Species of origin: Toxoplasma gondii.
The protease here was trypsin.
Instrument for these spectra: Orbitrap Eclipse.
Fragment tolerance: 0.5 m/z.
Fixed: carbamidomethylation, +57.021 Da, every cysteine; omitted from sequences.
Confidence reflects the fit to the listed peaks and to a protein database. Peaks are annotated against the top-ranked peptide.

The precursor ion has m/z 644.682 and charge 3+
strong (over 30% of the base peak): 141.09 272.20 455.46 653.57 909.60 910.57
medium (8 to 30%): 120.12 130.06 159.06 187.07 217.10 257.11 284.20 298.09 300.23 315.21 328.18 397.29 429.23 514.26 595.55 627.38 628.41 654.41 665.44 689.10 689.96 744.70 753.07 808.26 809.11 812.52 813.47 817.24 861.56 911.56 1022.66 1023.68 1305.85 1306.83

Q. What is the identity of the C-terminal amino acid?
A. Lysine, K.

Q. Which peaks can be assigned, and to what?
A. F immonium = 120.12, y1-NH3 = 130.06, W immonium = 159.06, a2 = 272.20, b2 = 300.23, y8 2+ = 455.46, b5 = 627.38, y11 2+ = 653.57, y6 = 665.44, y12 2+ = 689.10, y13 2+ = 753.07, y7 = 812.52, y14 2+ = 817.24, y8 = 909.60, y9 = 1022.66, y11 = 1305.85

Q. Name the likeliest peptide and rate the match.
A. IWQQAPWLPFGFGTRK
Confidence in the match: high

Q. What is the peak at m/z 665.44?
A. For m/z 665.44, the assignment is y6: the last 6 residues (GFGTRK), charge 1+.

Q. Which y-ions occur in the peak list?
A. y6, y7, y8, y9, y11, y12, y13 and y14.